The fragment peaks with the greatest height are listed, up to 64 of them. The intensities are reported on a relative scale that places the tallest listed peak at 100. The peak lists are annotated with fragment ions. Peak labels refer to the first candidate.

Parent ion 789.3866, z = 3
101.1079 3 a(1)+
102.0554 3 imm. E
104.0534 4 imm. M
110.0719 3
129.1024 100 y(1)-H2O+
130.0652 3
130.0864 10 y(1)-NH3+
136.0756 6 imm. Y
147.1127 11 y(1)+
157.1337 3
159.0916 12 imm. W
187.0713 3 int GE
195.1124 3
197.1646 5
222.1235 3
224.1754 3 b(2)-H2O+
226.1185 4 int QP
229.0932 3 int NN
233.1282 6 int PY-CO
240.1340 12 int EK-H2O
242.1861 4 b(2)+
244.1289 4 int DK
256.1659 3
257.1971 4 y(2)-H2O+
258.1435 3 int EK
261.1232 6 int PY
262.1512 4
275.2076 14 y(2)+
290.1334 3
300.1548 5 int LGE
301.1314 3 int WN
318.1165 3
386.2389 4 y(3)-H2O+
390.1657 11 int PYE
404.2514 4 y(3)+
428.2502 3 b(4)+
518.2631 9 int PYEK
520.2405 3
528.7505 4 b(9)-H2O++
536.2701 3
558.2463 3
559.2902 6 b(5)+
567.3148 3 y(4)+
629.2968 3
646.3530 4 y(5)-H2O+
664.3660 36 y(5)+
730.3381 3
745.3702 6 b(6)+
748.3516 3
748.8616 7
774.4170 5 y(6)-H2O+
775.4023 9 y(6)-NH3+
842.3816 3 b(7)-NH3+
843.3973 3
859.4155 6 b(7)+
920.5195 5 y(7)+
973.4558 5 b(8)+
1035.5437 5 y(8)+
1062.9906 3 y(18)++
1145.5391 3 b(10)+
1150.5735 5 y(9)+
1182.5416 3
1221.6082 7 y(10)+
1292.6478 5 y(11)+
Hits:
1) KLGEMWNNTAADDKQPYEKK | 0.99
PTMs: none; Formula: C103H160N28O34S; Theoretical neutral mass: 2365.1372 Da; Share of listed intensity explained: 86%; Bonds covered: 16 of 19; Taxon: Homo sapiens; Measured neutral mass: 2365.138 Da

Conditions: The specimen is from Homo sapiens. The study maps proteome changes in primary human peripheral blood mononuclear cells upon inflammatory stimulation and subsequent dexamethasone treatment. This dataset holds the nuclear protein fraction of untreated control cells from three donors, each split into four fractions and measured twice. Sample conditions: material: peripheral blood mononuclear cells; treatment: untreated control; extract: nuclear proteins; method: Q Exactive LC-MS/MS. Proteins were subjected to digestion with trypsin. The experiment used HCD for fragmentation.